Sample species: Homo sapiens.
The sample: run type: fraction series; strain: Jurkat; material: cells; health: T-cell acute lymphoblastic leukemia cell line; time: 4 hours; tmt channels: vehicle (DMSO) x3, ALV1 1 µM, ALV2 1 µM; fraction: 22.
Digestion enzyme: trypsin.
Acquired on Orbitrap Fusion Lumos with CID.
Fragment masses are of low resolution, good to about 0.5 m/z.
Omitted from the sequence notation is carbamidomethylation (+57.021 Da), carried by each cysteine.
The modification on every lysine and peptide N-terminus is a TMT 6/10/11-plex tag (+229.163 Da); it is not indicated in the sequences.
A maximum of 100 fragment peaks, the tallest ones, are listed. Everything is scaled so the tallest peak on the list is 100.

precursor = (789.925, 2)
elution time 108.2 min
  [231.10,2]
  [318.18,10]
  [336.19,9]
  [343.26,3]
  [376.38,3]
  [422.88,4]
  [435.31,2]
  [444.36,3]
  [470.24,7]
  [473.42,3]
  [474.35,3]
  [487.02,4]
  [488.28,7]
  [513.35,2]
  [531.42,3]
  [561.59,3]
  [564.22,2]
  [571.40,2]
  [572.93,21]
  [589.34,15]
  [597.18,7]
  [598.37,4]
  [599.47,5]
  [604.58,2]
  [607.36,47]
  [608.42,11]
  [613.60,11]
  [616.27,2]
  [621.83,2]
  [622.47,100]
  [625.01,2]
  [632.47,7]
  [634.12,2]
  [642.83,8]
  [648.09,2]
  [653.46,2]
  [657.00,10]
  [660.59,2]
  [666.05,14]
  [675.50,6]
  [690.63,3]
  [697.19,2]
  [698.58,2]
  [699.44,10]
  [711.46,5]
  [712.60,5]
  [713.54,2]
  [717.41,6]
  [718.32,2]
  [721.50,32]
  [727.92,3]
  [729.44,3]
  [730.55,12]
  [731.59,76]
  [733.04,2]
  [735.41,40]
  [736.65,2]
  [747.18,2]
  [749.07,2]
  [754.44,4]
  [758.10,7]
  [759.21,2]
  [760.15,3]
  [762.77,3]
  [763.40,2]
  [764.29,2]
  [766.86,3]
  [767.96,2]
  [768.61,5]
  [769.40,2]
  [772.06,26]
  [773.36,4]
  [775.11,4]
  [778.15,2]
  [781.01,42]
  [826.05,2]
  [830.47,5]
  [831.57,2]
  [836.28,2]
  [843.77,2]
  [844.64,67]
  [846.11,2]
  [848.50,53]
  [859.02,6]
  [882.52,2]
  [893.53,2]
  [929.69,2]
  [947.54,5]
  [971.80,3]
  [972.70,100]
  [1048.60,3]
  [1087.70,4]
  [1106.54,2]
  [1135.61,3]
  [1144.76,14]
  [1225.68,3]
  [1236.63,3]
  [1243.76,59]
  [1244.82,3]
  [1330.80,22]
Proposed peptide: LTSTVLQN[+0.9840]GVSET
Match confidence: 98%
Molecular formula: C64[13C]4H116N15[15N]O26
Calculated mass: 1577.8351 Da
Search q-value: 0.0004
Species: Homo sapiens
Observed mass: 1577.835 Da
Order not fixed by the main ion series: E12-T13
Marked peaks:
318.18 y3-H2O
336.19 y3
343.26 b1
435.31 y4
444.36 b2
474.35 y5-H2O
531.42 b3
589.34 y6-H2O
607.36 y6
608.42 y6 isotope
632.47 b4
717.41 y7-H2O
731.59 b5
735.41 y7
781.01 precursor-H2O++
830.47 y8-H2O
831.57 y8-H2O isotope
844.64 b6
848.50 y8
947.54 y9
972.70 b7
1048.60 y10
1087.70 b8
1135.61 y11
1144.76 b9
1236.63 y12
1243.76 b10
1244.82 b10 isotope
1330.80 b11